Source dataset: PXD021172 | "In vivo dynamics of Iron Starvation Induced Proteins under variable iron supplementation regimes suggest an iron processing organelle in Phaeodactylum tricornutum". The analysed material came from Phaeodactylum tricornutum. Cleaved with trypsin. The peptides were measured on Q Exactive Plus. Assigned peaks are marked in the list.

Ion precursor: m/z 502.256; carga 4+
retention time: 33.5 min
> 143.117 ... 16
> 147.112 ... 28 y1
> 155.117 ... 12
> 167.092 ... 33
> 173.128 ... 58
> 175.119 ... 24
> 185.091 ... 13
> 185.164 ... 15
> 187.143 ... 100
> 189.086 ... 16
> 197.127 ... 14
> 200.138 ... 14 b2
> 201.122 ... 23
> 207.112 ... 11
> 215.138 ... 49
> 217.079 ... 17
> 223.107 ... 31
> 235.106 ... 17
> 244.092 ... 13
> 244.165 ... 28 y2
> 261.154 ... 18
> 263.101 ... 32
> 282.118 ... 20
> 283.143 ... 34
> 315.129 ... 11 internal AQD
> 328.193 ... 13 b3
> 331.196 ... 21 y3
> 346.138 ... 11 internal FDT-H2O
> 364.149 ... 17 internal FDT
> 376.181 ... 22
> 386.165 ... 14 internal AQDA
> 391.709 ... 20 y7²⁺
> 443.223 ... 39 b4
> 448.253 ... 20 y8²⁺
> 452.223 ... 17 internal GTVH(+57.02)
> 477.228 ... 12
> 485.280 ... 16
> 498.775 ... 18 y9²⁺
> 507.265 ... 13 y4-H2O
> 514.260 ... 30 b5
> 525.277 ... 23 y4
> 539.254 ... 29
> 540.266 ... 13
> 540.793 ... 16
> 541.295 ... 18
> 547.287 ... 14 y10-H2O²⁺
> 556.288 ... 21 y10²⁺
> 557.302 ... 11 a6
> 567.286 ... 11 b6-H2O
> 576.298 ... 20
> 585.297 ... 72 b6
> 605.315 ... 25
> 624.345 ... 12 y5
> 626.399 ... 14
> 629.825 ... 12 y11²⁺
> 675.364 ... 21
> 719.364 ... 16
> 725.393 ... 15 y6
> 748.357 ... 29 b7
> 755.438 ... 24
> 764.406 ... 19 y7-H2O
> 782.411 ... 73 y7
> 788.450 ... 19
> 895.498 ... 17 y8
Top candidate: KAQDAAYFDTLGTVH(+57.02)SPK
Match confidence: likely
Also possible: none in contention
Precursor neutral mass: 2004.995 Da